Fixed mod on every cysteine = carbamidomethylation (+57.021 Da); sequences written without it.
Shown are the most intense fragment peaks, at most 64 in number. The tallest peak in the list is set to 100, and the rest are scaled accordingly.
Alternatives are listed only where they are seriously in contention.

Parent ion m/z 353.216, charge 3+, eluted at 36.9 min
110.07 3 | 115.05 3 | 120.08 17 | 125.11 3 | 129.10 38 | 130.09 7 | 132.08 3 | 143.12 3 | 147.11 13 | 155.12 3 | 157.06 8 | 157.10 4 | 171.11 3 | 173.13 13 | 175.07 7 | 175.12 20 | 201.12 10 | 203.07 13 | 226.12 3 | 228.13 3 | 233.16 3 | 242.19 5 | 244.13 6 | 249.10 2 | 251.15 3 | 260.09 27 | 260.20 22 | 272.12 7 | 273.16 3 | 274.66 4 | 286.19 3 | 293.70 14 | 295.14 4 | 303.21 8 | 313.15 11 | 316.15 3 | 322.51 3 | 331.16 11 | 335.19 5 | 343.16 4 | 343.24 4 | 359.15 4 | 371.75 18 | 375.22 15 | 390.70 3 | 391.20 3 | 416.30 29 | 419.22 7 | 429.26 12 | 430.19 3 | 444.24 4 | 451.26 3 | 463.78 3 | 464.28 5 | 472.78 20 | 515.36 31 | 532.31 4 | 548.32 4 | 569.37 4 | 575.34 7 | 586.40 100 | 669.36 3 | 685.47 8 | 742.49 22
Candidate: LSDGVAVLKVG
ID confidence: very likely, 90%
Other candidates: none in contention
PTMs: none
Molecular formula: C47H84N12O15
Share of listed intensity explained: 46%
Species: Homo sapiens
Measured neutral mass: 1056.626 Da
Stretches of unproven order: L8-G11
Fragment ions:
110.07 3 (?) | 115.05 3 (?) | 120.08 17 (?) | 125.11 3 (?) | 129.10 38 (?) | 130.09 7 (?) | 132.08 3 (?) | 143.12 3 (?) | 147.11 13 (?) | 155.12 3 (?) | 157.06 8 (?) | 157.10 4 (?) | 171.11 3 (?) | 173.13 13 (a2) | 175.07 7 (?) | 175.12 20 (?) | 201.12 10 (b2) | 203.07 13 (?) | 226.12 3 (?) | 228.13 3 (?) | 233.16 3 (?) | 242.19 5 (?) | 244.13 6 (?) | 249.10 2 (?) | 251.15 3 (?) | 260.09 27 (?) | 260.20 22 (?) | 272.12 7 (?) | 273.16 3 (?) | 274.66 4 (?) | 286.19 3 (?) | 293.70 14 (y6++) | 295.14 4 (?) | 303.21 8 (?) | 313.15 11 (?) | 316.15 3 (b3) | 322.51 3 (?) | 331.16 11 (?) | 335.19 5 (?) | 343.16 4 (?) | 343.24 4 (y7++) | 359.15 4 (?) | 371.75 18 (y8++) | 375.22 15 (?) | 390.70 3 (?) | 391.20 3 (?) | 416.30 29 (y4) | 419.22 7 (?) | 429.26 12 (y9++) | 430.19 3 (?) | 444.24 4 (?) | 451.26 3 (?) | 463.78 3 (y10-H2O++) | 464.28 5 (?) | 472.78 20 (y10++) | 515.36 31 (y5) | 532.31 4 (?) | 548.32 4 (?) | 569.37 4 (y6-NH3) | 575.34 7 (?) | 586.40 100 (y6) | 669.36 3 (?) | 685.47 8 (y7) | 742.49 22 (y8)

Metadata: The sample material stems from Homo sapiens. Fragmentation used: HCD.